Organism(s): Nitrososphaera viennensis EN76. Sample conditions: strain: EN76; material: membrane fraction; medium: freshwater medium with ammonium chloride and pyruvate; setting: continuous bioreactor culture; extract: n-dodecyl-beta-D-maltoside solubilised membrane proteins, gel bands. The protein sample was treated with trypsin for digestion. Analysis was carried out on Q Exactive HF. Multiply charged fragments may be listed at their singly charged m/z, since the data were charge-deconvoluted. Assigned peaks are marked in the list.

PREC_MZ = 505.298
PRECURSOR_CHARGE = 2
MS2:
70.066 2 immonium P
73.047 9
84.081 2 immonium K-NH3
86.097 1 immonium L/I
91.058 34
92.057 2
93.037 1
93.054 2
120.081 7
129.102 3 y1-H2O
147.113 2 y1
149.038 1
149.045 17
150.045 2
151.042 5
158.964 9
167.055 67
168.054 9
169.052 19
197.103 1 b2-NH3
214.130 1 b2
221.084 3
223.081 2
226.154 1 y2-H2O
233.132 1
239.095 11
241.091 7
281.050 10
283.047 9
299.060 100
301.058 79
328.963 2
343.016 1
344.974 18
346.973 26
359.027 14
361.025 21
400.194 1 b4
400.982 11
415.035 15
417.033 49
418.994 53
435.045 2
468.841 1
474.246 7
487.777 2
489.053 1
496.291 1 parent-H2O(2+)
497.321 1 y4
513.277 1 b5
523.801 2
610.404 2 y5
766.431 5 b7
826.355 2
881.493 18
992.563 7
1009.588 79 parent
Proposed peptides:
  GRGEIPRPK (confidence 90%)
Chemical formula: C43H76N16O12
Monoisotopic mass: 1008.5829 Da
Matched intensity: 14%
Source protein: Nitrogen regulatory protein P-II (NVIE_014550, A0A060HQ70)